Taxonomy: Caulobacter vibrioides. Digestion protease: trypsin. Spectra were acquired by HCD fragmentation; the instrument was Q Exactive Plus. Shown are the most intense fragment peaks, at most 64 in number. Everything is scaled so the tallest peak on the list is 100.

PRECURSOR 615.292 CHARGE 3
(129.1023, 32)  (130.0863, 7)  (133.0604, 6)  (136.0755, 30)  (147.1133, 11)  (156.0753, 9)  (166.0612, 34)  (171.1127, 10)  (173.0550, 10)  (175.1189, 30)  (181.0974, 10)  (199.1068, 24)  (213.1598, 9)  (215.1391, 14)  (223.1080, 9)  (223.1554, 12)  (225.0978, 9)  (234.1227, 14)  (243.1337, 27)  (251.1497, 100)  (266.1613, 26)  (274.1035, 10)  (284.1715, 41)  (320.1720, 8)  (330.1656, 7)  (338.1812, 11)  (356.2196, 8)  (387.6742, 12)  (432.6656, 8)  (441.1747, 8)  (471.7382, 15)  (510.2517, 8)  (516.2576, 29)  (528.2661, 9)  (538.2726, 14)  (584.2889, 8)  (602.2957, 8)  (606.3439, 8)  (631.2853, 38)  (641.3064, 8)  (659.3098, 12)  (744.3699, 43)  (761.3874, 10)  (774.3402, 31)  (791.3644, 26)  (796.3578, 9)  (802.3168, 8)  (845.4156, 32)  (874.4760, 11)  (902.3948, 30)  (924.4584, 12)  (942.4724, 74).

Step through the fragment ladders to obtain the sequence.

The precursor m/z of 615.292 at charge 3+ translates to a neutral mass of 1842.854 Da.

Start at 19.018 (water plus a proton) and follow the y series from the C-terminus:
y1 147.1133: +128.0955 = K
y2 284.1715: +137.0582 = H
y4 516.2576: +232.0861 = tentatively M + T, order unknown
y5 631.2853: +115.0277 = D
y6 744.3699: +113.0846 = L/I
y7 845.4156: +101.0457 = T
y8 942.4724: +97.0568 = P
Delta (MH+ - last y): 901.39 = an open gap

The b ions, taken from the N-terminus, build up from a proton (1.007):
b2 251.1497: +250.1424 = tentatively H + L/I, order unknown
b3 338.1812: +87.0315 = S
b5 602.2957: +264.1145 = tentatively T + Y, order unknown
b6 659.3098: +57.0141 = G
b7 774.3402: +115.0304 = D
b8 902.3948: +128.0546 = Q

Combined: (250.1424 Da)S(264.1145 Da)GDQPTLD(232.0861 Da)HK. These steps give only the mass of each gap. Each L may be isoleucine.

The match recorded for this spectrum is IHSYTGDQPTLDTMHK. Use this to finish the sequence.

The gap of 250.1424 is IH, calculated 250.143.
The gap of 264.1145 is YT, calculated 264.111.
The gap of 232.0861 is TM, calculated 232.088.
Whole peptide: calculated 1842.857 Da, measured 1842.854.

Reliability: confident
Ions assigned: 251.15 -> b(2) | 942.47 -> y(8) | 744.37 -> y(6) | 284.17 -> y(2) | 631.29 -> y(5) | 129.10 -> y(1)-H2O | 845.42 -> y(7) | 774.34 -> b(7) | 902.39 -> b(8) | 136.08 -> Imm-Y | 516.26 -> y(4) | 266.16 -> y(2)-H2O | 199.11 -> internal-PT | 471.74 -> y(8)^2 | 215.14 -> internal-TL | 659.31 -> b(6) | 387.67 -> b(7)^2 | 223.16 -> a(2) | 924.46 -> y(8)-H2O | 338.18 -> b(3) | 147.11 -> y(1) | 171.11 -> internal-PT-CO | 181.10 -> internal-PT-H2O | 173.06 -> internal-GD | 274.10 -> internal-TGD | 225.10 -> internal-HS | 528.27 -> internal-PTLDT | 641.31 -> b(6)-H2O | 602.30 -> b(5) | 320.17 -> b(3)-H2O | 330.17 -> internal-TLD | 130.09 -> y(1)-NH3